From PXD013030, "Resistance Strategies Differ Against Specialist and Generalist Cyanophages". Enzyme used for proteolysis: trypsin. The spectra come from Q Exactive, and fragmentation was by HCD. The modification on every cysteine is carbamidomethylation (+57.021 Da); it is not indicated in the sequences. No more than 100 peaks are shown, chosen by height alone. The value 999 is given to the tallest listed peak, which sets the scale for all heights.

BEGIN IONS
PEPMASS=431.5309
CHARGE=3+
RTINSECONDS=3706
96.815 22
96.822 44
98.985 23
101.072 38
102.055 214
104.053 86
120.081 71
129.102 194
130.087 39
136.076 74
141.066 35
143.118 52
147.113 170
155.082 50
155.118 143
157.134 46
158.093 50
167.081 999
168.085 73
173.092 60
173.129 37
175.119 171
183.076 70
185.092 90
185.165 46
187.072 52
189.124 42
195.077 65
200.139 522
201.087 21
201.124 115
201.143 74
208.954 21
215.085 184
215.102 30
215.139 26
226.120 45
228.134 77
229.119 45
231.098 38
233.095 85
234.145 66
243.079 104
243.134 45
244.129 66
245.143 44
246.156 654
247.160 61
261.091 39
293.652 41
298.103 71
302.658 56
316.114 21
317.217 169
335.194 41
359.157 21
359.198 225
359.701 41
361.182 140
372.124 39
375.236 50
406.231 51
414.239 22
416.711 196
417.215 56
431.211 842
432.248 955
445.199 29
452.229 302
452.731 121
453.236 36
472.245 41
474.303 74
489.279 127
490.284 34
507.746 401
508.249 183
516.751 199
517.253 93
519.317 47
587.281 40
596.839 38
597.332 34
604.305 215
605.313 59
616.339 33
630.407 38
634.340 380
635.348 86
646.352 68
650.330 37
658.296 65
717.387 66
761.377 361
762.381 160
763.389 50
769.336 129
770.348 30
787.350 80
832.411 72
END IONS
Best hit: EMEADLDKDAR, probability 0.99
Modifications: none; Calculated mass: 1291.5714 Da; Precursor error: -0.4 ppm; Intensity explained: 36%; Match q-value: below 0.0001; Observed mass: 1291.571 Da
What each peak is:
m/z 102.055: a1
m/z 104.053: immonium M
m/z 158.093: y1-NH3
m/z 175.119: y1
m/z 233.095: a2
m/z 243.079: b2-H2O
m/z 245.143: y4++
m/z 246.156: y2
m/z 247.160: y2 isotope
m/z 261.091: b2
m/z 293.652: y5-H2O++
m/z 298.103: internal EAD-H2O
m/z 302.658: y5++
m/z 316.114: internal EAD
m/z 359.157: internal DKD
m/z 359.198: y6++
m/z 359.701: y6++ isotope
m/z 361.182: y3
m/z 372.124: b3-H2O
m/z 416.711: y7++
m/z 417.215: y7++ isotope
m/z 452.229: y8++
m/z 452.731: y8++ isotope
m/z 453.236: y8++ 2nd isotope
m/z 472.245: y4-NH3
m/z 489.279: y4
m/z 490.284: y4 isotope
m/z 507.746: y9-H2O++
m/z 508.249: y9-H2O++ isotope
m/z 516.751: y9++
m/z 517.253: y9++ isotope
m/z 587.281: y5-NH3
m/z 604.305: y5
m/z 605.313: y5 isotope
m/z 717.387: y6
m/z 832.411: y7